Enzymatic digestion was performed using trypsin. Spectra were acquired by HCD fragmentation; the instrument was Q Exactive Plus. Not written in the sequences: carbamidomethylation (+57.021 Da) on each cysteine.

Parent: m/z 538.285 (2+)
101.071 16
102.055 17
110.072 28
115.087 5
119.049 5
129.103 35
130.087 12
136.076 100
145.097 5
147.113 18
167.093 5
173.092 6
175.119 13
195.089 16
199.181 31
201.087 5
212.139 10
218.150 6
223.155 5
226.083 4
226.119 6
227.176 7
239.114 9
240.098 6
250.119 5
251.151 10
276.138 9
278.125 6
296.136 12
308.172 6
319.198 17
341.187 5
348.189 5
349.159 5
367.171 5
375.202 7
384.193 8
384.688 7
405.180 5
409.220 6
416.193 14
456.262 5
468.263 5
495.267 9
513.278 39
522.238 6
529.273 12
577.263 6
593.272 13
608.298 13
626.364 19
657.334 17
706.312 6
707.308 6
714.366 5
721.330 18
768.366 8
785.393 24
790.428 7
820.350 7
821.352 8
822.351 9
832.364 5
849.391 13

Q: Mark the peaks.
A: 175.12 is y1 +R | 375.20 is y3 +AE | 522.24 is y4 +M(+15.99) | 593.27 is y5 +A | 721.33 is y6 +Q | 849.39 is y7 +Q | 227.18 is b2 +LL | 657.33 is y6-64 | 785.39 is y7-64 | 832.36 is y7-17 | 416.19 is y7-18(2+) | 199.18 is a2 | 529.27 is precursor-18(2+) | 101.07 is immonium Q | 102.06 is immonium E

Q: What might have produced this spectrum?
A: {"LLQQAM(+15.99)AER": 0.99}
Likely also present: M(+15.99)KETAENYLGHTAK, charge 3, m/z 536.93; its peaks: 147.11 is y1 | 218.15 is y2 | 276.14 is b2 | 319.20 is y3 | 405.18 is b3 | 513.28 is y5 | 577.26 is b5 | 626.36 is y6 | 706.31 is b6 | 820.35 is b7